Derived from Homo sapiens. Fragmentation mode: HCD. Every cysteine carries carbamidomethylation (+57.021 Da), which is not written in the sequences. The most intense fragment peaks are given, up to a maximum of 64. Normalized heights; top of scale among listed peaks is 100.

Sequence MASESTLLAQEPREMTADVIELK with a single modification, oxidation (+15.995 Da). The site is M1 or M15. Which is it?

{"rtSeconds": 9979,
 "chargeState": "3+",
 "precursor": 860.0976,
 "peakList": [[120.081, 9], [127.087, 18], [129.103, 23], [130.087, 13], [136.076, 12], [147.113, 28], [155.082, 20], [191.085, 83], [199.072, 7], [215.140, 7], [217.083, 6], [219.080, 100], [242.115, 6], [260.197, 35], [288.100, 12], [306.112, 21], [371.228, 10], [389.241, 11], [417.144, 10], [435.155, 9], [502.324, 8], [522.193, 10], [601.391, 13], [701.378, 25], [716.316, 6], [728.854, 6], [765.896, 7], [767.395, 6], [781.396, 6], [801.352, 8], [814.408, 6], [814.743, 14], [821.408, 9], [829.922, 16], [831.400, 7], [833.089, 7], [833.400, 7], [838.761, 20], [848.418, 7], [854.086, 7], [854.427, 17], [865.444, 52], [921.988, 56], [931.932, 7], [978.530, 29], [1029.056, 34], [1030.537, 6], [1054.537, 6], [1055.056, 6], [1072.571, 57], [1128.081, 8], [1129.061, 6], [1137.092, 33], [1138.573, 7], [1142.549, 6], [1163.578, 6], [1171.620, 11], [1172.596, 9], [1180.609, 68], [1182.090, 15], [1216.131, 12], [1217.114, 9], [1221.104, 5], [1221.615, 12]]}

The site that agrees with b2 at 219.080, y19++ at 1072.571 and y21++ at 1180.609 is M1 and not M15. The modification resides on M1; written in full, M[+15.9949]ASESTLLAQEPREMTADVIELK.

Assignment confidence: 0.99
Fragment assignments: 129.103 = y1-H2O, 130.087 = y1-NH3, 147.113 = y1, 155.082 = b2-CH4SO, 191.085 = a2, 199.072 = int SE-H2O, 215.140 = int TL, 217.083 = int SE, 219.080 = b2, 242.115 = b3-CH4SO, 260.197 = y2, 288.100 = b3-H2O, 306.112 = b3, 371.228 = y3-H2O, 389.241 = y3, 417.144 = b4-H2O, 435.155 = b4, 502.324 = y4, 522.193 = b5, 601.391 = y5, 701.378 = y12++, 765.896 = y13++, 821.408 = y14-NH3++, 829.922 = y14++, 831.400 = b8-H2O, 838.761 = p-CH4SO+++, 854.427 = p-NH3+++, 865.444 = y15++, 921.988 = y16++, 931.932 = b17++, 978.530 = y17++, 1029.056 = y18++, 1072.571 = y19++, 1128.081 = y20-H2O++, 1137.092 = y20++, 1180.609 = y21++, 1216.131 = y22++